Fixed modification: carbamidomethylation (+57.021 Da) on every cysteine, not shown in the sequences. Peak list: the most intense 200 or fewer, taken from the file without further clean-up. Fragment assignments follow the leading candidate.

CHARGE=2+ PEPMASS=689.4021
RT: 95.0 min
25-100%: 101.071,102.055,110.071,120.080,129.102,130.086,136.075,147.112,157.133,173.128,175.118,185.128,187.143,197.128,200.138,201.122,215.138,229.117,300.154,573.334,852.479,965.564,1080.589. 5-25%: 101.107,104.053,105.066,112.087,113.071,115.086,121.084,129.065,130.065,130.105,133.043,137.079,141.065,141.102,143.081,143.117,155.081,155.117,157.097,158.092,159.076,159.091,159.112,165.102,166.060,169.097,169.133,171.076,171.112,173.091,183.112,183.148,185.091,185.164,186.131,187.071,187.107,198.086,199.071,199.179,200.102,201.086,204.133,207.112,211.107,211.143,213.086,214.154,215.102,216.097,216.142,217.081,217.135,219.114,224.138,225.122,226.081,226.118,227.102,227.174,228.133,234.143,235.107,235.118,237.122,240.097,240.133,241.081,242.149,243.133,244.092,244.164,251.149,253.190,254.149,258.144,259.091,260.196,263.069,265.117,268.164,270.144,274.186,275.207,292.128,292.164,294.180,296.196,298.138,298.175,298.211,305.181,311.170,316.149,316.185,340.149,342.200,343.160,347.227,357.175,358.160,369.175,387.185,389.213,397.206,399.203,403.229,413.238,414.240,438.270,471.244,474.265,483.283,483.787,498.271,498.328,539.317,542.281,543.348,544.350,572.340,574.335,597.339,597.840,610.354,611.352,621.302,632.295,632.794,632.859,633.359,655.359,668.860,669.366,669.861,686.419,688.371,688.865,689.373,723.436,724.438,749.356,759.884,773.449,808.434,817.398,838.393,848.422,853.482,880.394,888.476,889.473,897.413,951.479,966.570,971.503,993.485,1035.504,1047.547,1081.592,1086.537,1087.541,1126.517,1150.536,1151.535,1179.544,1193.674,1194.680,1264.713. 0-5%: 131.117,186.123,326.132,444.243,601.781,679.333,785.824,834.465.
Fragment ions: 147.112 (y1 +K), 275.207 (y2 +K), 438.270 (y3 +Y), 539.317 (y4 +T), 610.354 (y5 +A), 723.436 (y6 +I), 852.479 (y7 +E), 965.564 (y8 +I), 483.283 (y8^2+), 1080.589 (y9 +D), 1193.674 (y10 +L), 597.339 (y10^2+), 1264.713 (y11 +A), 632.859 (y11^2+), 185.128 (b2 +LA), 298.211 (b3 +L), 413.238 (b4 +D), 655.359 (b6 +IE), 129.102 (y1-18), 130.086 (y1-17), 834.465 (y7-18), 157.133 (a2), 300.154 (internal-ALD), 340.149 (internal-DIE-18), 342.200 (internal-LDI), 358.160 (internal-DIE), 471.244 (internal-LDIE), 101.107 (imm. K), 102.055 (imm. E), 136.075 (imm. Y), 130.105 (y1-18 isotope), 137.079 (imm. Y isotope), 186.131 (b2 isotope), 414.240 (b4 isotope), 483.787 (y8^2+ isotope), 597.840 (y10^2+ isotope), 611.352 (y5 isotope), 633.359 (y11^2+ isotope), 724.438 (y6 isotope), 853.482 (y7 isotope), 966.570 (y8 isotope), 1081.592 (y9 isotope), 1194.680 (y10 isotope)
Candidates, best first:
- LALDIEIATYKK 99%
PTMs: none
Theoretical neutral mass: 1376.7915 Da
Error: -1.4 ppm
Explained intensity: 35%
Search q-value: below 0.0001
From protein: Keratin 5 (LOC115584555, A0A671UA90)
Position in protein: 449-460
Protein's organism: Sparus aurata
Stretches of unproven order: none

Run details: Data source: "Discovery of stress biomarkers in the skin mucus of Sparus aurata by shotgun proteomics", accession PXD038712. The sample was sourced from Sparus aurata. Sample details: material: skin mucus; treatment: hypoxia. The digest was prepared with trypsin. Instrument of acquisition: Q Exactive.